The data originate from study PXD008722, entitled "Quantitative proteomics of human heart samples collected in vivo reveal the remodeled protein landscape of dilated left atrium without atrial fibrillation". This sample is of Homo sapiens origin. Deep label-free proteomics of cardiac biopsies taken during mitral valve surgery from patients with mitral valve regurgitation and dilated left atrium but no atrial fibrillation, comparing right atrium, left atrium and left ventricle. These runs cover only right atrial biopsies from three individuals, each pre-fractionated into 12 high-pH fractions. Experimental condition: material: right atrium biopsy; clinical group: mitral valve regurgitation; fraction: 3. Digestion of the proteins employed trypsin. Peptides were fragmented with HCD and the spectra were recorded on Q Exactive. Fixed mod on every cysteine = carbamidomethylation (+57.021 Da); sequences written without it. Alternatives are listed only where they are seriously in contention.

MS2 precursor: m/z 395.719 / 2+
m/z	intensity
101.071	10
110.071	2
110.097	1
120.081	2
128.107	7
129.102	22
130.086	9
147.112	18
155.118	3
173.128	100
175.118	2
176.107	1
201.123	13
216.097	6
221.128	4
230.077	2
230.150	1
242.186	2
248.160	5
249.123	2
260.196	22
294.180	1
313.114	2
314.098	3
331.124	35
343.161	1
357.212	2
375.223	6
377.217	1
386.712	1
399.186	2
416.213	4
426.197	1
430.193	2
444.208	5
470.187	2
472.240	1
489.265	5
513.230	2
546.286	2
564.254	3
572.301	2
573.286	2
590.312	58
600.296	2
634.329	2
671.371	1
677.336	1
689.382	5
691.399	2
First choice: TVTNN[Deamidated]LK, 0.98
PTMs: deamidation on N5
Bonds covered: 6 of 6
Protein: Tropomyosin alpha-1 chain (TPM1, P09493)
Organism: Homo sapiens
Neutral mass: 789.423 Da
Identified fragments:
  129.102 y1-H2O+
  130.086 y1-NH3+
  147.112 y1+
  173.128 a2+
  201.123 b2+
  216.097 int(TN)
  230.077 int(NN[Deamidated])
  242.186 y2-H2O+
  260.196 y2+
  313.114 int(TNN[Deamidated]-H2O)
  331.124 int(TNN[Deamidated])
  343.161 int(NN[Deamidated]L)
  357.212 y3-H2O+
  375.223 y3+
  386.712 parent-H2O++
  399.186 b4-NH3+
  416.213 b4+
  430.193 int(VTNN[Deamidated])
  444.208 int(TNN[Deamidated]L)
  472.240 y4-NH3+
  489.265 y4+
  513.230 b5-H2O+
  572.301 y5-H2O+
  573.286 y5-NH3+
  590.312 y5+
  671.371 y6-H2O+
  689.382 y6+